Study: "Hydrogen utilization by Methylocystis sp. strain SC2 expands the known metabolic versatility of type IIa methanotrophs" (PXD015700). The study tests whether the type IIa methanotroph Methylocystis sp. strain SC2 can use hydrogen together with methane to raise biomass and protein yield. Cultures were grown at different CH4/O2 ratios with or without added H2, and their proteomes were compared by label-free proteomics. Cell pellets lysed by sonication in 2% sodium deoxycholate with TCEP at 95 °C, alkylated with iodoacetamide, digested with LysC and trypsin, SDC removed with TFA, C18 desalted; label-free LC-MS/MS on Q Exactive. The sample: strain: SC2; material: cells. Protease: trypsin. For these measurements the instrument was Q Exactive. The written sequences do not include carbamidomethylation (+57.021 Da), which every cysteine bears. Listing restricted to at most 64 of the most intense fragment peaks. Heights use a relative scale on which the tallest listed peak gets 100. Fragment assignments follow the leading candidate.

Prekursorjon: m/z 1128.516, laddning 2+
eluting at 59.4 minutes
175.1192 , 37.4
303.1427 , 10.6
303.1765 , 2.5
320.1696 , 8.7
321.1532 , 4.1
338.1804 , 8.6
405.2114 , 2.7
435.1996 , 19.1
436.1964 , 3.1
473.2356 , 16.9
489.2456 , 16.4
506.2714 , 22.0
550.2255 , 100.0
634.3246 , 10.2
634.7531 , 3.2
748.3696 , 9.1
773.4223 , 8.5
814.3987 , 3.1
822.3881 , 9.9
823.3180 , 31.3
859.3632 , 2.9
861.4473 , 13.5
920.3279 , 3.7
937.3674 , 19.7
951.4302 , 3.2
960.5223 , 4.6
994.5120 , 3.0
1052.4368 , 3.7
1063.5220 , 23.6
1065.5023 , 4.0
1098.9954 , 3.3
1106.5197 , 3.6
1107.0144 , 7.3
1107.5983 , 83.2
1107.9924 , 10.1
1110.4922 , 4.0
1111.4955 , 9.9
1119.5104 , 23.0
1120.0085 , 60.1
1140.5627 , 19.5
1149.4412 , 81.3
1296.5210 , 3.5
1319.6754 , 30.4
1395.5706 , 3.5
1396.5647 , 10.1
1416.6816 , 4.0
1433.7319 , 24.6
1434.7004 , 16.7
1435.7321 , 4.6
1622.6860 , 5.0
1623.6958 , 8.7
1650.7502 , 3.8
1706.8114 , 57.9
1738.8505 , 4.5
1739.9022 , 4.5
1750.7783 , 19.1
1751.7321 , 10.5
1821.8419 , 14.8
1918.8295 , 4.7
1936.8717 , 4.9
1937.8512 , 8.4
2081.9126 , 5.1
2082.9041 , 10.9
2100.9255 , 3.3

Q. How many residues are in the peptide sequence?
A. 19 amino acid residues.

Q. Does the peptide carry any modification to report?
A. Nope.

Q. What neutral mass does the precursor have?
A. (m/z − 1.00728) × 2 = 2255.017 Da.

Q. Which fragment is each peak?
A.
b4	550.2255
y9	1107.5983
b10	1149.4412
precursor-NH3^2+	1120.0085
y15	1706.8114
y1	175.1192
b7	823.3180
y11	1319.6754
y12	1433.7319
precursor-H2O^2+	1119.5104
y4	506.2714
b8	937.3674
b3	435.1996
b15	1750.7783
y4-NH3	489.2456
y16	1821.8419
y7	861.4473
b18 isotope	2082.9041
b2-NH3	303.1427
y5	634.3246
y6	748.3696
b14 isotope	1623.6958
b2	320.1696
y2	338.1804
b18	2081.9126
b14	1622.6860
y17	1936.8717
b17	1918.8295
y8	960.5223
y2-NH3	321.1532
y12-NH3	1416.6816
b8-NH3	920.3279
b12	1395.5706
b11	1296.5210
b17-NH3^2+	951.4302

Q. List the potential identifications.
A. YRDDGSENPDFVLNQPAYR, confident, 99%

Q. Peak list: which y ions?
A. y1, y2, y4, y5, y6, y7, y8, y9, y11, y12, y15, y16 and y17.

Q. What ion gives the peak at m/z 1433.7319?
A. For m/z 1433.7319, the assignment is y12: the last 12 residues (NPDFVLNQPAYR), charge 1+.

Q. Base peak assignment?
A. It is b4 at m/z 550.2255: the first 4 residues (YRDD), charge 1+.

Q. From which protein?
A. 3-isopropylmalate dehydratase small subunit (leuD, A0ABX6EJY0, Methylocystis rosea), residues 48 to 66.